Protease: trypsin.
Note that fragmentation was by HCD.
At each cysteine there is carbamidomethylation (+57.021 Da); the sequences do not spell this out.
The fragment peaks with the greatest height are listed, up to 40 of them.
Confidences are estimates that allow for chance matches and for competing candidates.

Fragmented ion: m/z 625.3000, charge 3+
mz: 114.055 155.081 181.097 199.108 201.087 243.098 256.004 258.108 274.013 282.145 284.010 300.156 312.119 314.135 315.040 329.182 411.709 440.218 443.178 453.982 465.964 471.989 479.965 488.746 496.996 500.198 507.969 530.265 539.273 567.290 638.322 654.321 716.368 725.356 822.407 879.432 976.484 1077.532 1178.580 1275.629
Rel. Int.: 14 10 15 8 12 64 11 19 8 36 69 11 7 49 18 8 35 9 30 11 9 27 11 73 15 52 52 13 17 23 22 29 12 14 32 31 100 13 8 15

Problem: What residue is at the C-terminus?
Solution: Arginine (R)

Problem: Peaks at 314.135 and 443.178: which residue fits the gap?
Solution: The distance between the peaks is 129.043, which fits the residue mass of glutamate (E), 129.043.

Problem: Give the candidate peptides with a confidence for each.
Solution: (ac)-AEAEGVPTTPGPASGSTFR
Assignment confidence: 99%
Alternative assignments: none in contention

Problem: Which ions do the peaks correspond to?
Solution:
976.484 → y10
488.746 → y10++
243.098 → b2
500.198 → b5
314.135 → b3
282.145 → int(PTT-H2O)
411.709 → y8++
822.407 → y8
879.432 → y9
443.178 → b4
654.321 → y6
567.290 → y5
638.322 → y13++
258.108 → int(AEG)
539.273 → y11++
181.097 → int(PT-H2O)
1275.629 → y13
725.356 → y7
114.055 → b1
1077.532 → y11
530.265 → y11-H2O++
201.087 → int(EA)
716.368 → y15++
300.156 → int(PTT)
155.081 → int(PG)
440.218 → y9++
1178.580 → y12
199.108 → int(PT)

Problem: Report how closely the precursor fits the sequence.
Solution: theoretical_mz=625.3024; error=-3.8 ppm.

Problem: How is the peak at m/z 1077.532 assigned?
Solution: m/z: 1077.532 | Ion: y11 | Description: the last 11 residues (TPGPASGSTFR), charge 1+

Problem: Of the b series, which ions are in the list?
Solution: b1, b2, b3, b4 and b5.